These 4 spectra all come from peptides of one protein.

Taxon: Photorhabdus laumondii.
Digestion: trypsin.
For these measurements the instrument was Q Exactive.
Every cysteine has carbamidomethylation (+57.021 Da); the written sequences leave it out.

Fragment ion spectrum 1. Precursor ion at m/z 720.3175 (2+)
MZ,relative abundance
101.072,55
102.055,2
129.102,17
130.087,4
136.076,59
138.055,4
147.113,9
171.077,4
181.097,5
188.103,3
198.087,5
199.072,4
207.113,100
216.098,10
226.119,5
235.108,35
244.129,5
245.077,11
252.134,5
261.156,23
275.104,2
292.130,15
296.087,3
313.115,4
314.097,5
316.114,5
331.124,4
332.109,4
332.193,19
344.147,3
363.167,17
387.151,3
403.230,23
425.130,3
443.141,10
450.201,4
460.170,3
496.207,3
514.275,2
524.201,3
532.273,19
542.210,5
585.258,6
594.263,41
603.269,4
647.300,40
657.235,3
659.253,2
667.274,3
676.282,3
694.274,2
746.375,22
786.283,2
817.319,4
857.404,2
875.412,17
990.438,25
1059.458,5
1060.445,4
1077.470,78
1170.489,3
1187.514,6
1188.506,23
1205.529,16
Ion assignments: y1 +K = 147.11 | y2 +N = 261.16 | y3 +A = 332.19 | y4 +A = 403.23 | y5 +E = 532.27 | y6 +D = 647.30 | y7 +V = 746.38 | y8 +E = 875.41 | y9 +D = 990.44 | y10 +S = 1077.47 | y11 +Q = 1205.53 | y11^2 = 603.27 | b2 +AY = 235.11 | b3 +Q = 363.17 | b4 +S = 450.20 | b6 +DE = 694.27 | y1-H2O = 129.10 | y1-NH3 = 130.09 | y2-NH3 = 244.13 | y8-H2O = 857.40 | y10-H2O = 1059.46 | y10-NH3 = 1060.45 | y11-H2O = 1187.51 | y11-NH3 = 1188.51 | y11-H2O^2 = 594.26 | a2 = 207.11 | int QS-CO = 188.10 | int QS-H2O = 198.09 | int QS = 216.10 | int DE = 245.08 | int YQ = 292.13 | int QSD-H2O = 313.12 | int SDE-H2O = 314.10 | int DEA = 316.11 | int QSD = 331.12 | int SDE = 332.11 | int DEV = 344.15 | int DEAA = 387.15 | int QSDE = 460.17 | imm. Q = 101.07 | imm. E = 102.06 | imm. Y = 136.08
Peptide call: AYQSDEVDEAANK [almost certain, 99%]

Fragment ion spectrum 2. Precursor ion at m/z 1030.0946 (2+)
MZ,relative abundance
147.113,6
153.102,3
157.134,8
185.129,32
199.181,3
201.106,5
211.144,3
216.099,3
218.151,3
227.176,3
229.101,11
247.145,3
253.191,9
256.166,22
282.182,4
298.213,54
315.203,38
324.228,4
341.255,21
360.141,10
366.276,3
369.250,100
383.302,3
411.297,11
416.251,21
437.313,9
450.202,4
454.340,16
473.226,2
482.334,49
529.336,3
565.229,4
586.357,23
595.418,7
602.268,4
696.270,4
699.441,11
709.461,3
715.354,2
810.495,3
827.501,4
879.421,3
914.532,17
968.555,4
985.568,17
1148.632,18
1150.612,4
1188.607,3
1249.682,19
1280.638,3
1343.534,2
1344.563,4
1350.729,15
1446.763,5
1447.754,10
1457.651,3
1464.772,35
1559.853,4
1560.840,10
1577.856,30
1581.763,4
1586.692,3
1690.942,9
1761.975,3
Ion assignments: y1 +K = 147.11 | y2 +A = 218.15 | y3 +P = 315.20 | y4 +T = 416.25 | y5 +L = 529.34 | y6 +G = 586.36 | y7 +I = 699.44 | y8 +Q = 827.50 | y9 +S = 914.53 | y10 +A = 985.57 | y11 +Y = 1148.63 | y12 +T = 1249.68 | y13 +T = 1350.73 | y14 +N = 1464.77 | y15 +I = 1577.86 | y16 +I = 1690.94 | y17 +A = 1761.98 | b2 +IA = 185.13 | b3 +L = 298.21 | b4 +A = 369.25 | b5 +I = 482.33 | b6 +I = 595.42 | b7 +N = 709.46 | y14-H2O = 1446.76 | y14-NH3 = 1447.75 | y15-H2O = 1559.85 | y15-NH3 = 1560.84 | a2 = 157.13 | a4 = 341.26 | a5 = 454.34 | int II-CO = 199.18 | int NT = 216.10 | int II = 227.18 | int ALA = 256.17 | int LAII = 411.30 | int YASQ = 450.20
Peptide call: IALAIINTTYASQIGLTPAK [almost certain, 99%]

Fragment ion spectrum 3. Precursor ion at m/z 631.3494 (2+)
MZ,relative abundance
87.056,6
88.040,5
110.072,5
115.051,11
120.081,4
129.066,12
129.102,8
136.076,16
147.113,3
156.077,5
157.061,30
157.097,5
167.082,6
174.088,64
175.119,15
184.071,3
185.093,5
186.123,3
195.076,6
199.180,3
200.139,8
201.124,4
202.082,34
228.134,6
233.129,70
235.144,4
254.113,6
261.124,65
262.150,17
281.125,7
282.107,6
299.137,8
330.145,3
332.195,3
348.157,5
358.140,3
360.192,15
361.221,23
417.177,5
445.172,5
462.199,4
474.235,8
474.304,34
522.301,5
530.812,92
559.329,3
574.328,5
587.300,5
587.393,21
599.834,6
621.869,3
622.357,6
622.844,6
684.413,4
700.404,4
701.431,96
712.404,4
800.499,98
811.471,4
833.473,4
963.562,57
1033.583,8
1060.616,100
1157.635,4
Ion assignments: y1 +R = 175.12 | y2 +S = 262.15 | y3 +V = 361.22 | y4 +L = 474.30 | y5 +L = 587.39 | y6 +N = 701.43 | y7 +V = 800.50 | y8 +Y = 963.56 | y9 +P = 1060.62 | y9^2 = 530.81 | y10^2 +S = 574.33 | b2 +NS = 202.08 | b3 +P = 299.14 | b4 +Y = 462.20 | y9-NH3^2 = 522.30 | b2-H2O = 184.07 | b3-H2O = 281.13 | b3-NH3 = 282.11 | b4-NH3 = 445.17 | a1 = 87.06 | a2 = 174.09 | int SP-CO = 157.10 | int SP-H2O = 167.08 | int SP = 185.09 | int NL-CO = 200.14 | int NL = 228.13 | int PY-CO = 233.13 | int PY = 261.12 | int SPY-H2O = 330.15 | int SPY = 348.16 | int PYV = 360.19 | int PYVN = 474.24 | int PYVNLL = 700.40 | imm. Y = 136.08
Peptide call: NSPYVNLLVSR [almost certain, 99%]

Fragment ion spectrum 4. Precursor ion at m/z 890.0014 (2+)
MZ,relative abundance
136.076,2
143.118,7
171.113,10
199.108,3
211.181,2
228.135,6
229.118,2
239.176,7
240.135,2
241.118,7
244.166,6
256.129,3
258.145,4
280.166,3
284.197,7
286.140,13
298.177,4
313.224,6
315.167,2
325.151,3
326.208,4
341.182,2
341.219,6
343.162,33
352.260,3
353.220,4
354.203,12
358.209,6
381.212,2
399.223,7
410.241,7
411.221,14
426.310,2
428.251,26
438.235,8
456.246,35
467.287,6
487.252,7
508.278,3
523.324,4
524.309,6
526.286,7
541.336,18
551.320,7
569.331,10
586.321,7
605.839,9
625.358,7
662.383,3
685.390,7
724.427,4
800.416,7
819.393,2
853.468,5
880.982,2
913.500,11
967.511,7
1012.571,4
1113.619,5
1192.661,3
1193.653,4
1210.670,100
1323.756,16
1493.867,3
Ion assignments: y2 +PK = 244.17 | y3 +N = 358.21 | y4 +E = 487.25 | y5 +V = 586.32 | y6 +V = 685.39 | y7 +D = 800.42 | y8 +L = 913.50 | y9 +V = 1012.57 | y10 +T = 1113.62 | y11 +P = 1210.67 | y11^2 = 605.84 | y12 +L = 1323.76 | y12^2 = 662.38 | y14 +GL = 1493.87 | b3 +DGI = 286.14 | b4 +G = 343.16 | b5 +L = 456.25 | b6 +L = 569.33 | y3-NH3 = 341.18 | y11-H2O = 1192.66 | b4-H2O = 325.15 | b5-H2O = 438.24 | b6-H2O = 551.32 | a3 = 258.15 | a4 = 315.17 | a5 = 428.25 | a6 = 541.34 | int GI-CO = 143.12 | int GI = 171.11 | int PT = 199.11 | int GIG = 228.14 | int LD = 229.12 | int PTV-H2O = 280.17 | int IGL = 284.20 | int PTV = 298.18 | int GIGL = 341.22 | int PTVLD = 526.29 | int PTVLDV = 625.36 | y11-H2O+i = 1193.65
Peptide call: DGIGLLPTVLDVVENPK [almost certain, 99%]

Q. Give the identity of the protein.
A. Lipoprotein (GPY51_13010, A0A6L9JT83).

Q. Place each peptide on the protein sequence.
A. DGIGLLPTVLDVVENPK (159-175), IALAIINTTYASQIGLTPAK (196-215), NSPYVNLLVSR (224-234), AYQSDEVDEAANK (249-261).

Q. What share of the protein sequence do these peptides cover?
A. Sequence coverage is 23% (61 of 271 residues).